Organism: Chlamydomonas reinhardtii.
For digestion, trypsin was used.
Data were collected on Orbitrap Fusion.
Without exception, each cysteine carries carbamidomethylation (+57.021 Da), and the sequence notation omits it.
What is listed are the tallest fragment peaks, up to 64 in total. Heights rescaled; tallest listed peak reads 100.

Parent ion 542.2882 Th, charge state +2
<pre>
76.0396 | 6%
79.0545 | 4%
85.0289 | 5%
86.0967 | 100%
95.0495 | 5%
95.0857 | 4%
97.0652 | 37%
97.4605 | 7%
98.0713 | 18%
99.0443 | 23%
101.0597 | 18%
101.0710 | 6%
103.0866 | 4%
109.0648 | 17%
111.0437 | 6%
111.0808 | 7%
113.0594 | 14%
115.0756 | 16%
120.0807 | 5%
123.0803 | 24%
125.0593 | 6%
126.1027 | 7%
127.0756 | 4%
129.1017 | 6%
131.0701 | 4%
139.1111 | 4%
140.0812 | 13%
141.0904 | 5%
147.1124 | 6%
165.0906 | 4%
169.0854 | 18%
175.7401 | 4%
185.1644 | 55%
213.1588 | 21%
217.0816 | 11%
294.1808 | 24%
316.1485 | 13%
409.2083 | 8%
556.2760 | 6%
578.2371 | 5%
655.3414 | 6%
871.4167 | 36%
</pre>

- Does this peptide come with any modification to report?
  No, none.

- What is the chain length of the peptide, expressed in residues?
  Residue count: 9.

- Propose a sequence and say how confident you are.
  IVSEVFDFK (confidence 0.99)

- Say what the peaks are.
  86.0967 is imm(L/I), 120.0807 is imm(F), 129.1017 is y(1)-H2O, 147.1124 is y(1), 185.1644 is a(2), 213.1588 is b(2), 217.0816 is internal SE, 294.1808 is y(2), 316.1485 is internal VSE, 409.2083 is y(3), 556.2760 is y(4), 655.3414 is y(5), 871.4167 is y(7)